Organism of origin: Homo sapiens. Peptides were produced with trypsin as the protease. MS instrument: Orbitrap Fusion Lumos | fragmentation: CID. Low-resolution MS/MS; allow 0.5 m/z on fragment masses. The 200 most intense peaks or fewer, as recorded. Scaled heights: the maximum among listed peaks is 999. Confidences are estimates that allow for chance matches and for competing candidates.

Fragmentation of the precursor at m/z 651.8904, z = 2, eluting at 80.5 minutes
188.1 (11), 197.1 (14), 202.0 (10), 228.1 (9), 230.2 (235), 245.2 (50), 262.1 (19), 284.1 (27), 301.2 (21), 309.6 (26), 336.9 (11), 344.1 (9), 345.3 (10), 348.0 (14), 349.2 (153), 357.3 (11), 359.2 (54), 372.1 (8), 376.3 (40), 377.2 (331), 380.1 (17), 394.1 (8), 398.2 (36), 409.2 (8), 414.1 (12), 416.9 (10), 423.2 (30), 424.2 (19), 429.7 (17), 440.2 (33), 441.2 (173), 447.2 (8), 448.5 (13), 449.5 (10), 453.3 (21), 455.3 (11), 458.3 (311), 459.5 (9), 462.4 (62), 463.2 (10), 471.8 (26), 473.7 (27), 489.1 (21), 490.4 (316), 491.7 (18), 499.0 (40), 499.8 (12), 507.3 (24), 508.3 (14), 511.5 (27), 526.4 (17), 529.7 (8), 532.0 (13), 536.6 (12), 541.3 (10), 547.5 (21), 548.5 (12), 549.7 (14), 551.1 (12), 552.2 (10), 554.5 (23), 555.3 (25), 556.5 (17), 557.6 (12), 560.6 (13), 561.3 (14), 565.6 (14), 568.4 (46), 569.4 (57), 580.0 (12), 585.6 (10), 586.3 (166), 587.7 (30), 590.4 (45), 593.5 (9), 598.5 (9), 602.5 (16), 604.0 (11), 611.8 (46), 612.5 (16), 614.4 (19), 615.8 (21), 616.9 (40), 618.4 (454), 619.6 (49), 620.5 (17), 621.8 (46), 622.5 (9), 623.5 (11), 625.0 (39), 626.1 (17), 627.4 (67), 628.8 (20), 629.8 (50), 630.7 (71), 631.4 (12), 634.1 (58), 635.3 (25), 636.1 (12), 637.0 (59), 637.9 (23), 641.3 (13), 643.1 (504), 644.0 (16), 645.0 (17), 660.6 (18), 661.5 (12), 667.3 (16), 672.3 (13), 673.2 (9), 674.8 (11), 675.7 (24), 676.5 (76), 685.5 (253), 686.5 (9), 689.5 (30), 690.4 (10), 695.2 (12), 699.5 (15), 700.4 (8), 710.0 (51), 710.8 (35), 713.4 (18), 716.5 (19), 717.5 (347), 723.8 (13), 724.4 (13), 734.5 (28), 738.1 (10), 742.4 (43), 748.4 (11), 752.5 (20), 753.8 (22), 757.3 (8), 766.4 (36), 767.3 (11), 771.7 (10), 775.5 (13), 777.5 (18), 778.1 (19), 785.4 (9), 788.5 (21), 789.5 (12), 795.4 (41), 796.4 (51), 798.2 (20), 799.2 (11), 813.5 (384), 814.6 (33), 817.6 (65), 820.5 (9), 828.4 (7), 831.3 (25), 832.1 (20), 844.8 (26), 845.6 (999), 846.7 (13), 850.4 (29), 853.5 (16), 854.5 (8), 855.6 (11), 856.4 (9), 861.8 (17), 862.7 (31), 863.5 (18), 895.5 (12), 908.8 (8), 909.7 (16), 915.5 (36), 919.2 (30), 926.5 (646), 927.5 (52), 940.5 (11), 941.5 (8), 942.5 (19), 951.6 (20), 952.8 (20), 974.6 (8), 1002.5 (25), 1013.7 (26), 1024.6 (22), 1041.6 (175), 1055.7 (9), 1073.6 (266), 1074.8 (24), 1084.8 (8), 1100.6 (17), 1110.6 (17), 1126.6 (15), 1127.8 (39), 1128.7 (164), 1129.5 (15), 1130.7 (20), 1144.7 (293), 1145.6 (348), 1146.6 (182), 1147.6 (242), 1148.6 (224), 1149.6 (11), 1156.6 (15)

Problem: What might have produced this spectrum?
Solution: [+229.1629]-FLQVQPVSR (99%)

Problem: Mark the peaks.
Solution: 245.2 is y2-NH3; 349.2 is a1; 377.2 is b1; 441.2 is y4-NH3; 458.3 is y4; 462.4 is a2; 490.4 is b2; 568.4 is y5-H2O; 569.4 is y5-NH3; 586.3 is y5; 590.4 is a3; 618.4 is b3; 619.6 is b3 isotope; 643.1 is precursor-H2O++; 685.5 is y6; 686.5 is y6 isotope; 689.5 is a4; 717.5 is b4; 795.4 is y7-H2O; 796.4 is y7-NH3; 813.5 is y7; 814.6 is y7 isotope; 845.6 is b5; 846.7 is b5 isotope; 926.5 is y8; 927.5 is y8 isotope; 1013.7 is a7; 1024.6 is b7-NH3; 1041.6 is b7; 1128.7 is b8; 1129.5 is b8 isotope

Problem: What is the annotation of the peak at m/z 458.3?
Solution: The peak at m/z 458.3 belongs to y4, i.e. the last 4 residues (PVSR), charge 1+.

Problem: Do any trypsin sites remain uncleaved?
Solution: No.

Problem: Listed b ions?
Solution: b1, b2, b3, b4, b5, b7 and b8.